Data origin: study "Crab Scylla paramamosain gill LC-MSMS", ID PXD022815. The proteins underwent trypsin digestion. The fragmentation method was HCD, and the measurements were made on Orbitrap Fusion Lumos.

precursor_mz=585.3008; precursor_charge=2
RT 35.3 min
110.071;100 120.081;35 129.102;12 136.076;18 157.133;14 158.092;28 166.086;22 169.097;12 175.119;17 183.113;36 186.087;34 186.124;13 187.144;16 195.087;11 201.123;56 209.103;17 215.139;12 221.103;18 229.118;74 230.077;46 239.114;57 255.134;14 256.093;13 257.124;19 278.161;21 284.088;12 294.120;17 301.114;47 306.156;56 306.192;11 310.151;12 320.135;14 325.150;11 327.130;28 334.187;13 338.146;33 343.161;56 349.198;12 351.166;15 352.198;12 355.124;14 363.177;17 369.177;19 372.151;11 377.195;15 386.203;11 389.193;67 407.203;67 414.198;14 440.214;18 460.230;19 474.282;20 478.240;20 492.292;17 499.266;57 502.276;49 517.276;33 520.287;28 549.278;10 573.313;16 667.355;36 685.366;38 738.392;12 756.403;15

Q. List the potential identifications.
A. LDNAAPAHTIF
Estimated confidence: 0.99
Competing matches: none in contention

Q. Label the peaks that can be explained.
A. {"immonium H": 110.071, "b2": 229.118, "int(PAHT)": 407.203, "y4-H2O": 499.266, "b3": 343.161, "int(PAH)": 306.156, "a2": 201.123, "int(DNA)": 301.114, "y6": 685.366, "y6-H2O": 667.355, "immonium F": 120.081, "y4": 517.276, "int(PAHTI)": 520.287, "y1": 166.086, "int(NAA)": 257.124, "int(APAH)": 377.195, "y7": 756.403, "b4": 414.198, "int(HTI-H2O)": 334.187, "int(HTI)": 352.198, "y7-H2O": 738.392, "int(AHT)": 310.151, "b3-H2O": 325.150, "a4": 386.203, "int(DNAA)": 372.151}

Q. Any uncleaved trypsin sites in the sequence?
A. Zero.

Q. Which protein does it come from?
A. 3-hydroxyacyl-CoA dehydrogenase (O3P69_016416, A0AAW0TFN9), residues 128 to 138.

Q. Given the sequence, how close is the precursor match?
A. Theoretical m/z = 585.3011, thus error = -0.5 ppm.

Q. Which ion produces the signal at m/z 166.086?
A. m/z 166.086 is labelled y1, which refers to the last residue (F), charge 1+.